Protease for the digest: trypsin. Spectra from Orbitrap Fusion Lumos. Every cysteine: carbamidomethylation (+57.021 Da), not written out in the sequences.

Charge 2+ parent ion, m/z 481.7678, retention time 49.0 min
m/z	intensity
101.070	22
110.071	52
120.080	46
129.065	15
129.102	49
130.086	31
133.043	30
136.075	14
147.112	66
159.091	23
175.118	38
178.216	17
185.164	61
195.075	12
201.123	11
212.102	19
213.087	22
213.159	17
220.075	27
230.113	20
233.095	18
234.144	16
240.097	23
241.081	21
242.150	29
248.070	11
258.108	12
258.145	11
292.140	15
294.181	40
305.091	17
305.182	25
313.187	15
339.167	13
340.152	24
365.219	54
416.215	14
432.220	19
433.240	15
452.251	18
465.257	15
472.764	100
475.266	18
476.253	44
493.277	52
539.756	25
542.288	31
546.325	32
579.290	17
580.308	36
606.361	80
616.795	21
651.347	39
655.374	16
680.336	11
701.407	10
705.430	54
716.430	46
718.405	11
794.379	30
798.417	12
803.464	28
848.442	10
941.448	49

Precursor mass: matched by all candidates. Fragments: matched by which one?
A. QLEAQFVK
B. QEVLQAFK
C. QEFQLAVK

B. Compare the matched b and y ions: 2 for A, 7 for B and 3 for C.

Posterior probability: 0.99
Fragment annotation: 101.07 = a1, 120.08 = imm F, 129.10 = y1-H2O, 130.09 = y1-NH3, 147.11 = y1, 185.16 = int(VL-CO), 213.16 = int(VL), 230.11 = a2, 240.10 = b2-H2O, 241.08 = b2-NH3, 242.15 = int(LQ), 258.11 = b2, 294.18 = y2, 313.19 = int(LQA), 339.17 = b3-H2O, 340.15 = b3-NH3, 365.22 = y3, 452.25 = b4-H2O, 472.76 = prec-H2O++, 475.27 = y4-H2O, 476.25 = y4-NH3, 493.28 = y4, 580.31 = b5-H2O, 606.36 = y5, 651.35 = b6-H2O, 705.43 = y6, 798.42 = b7-H2O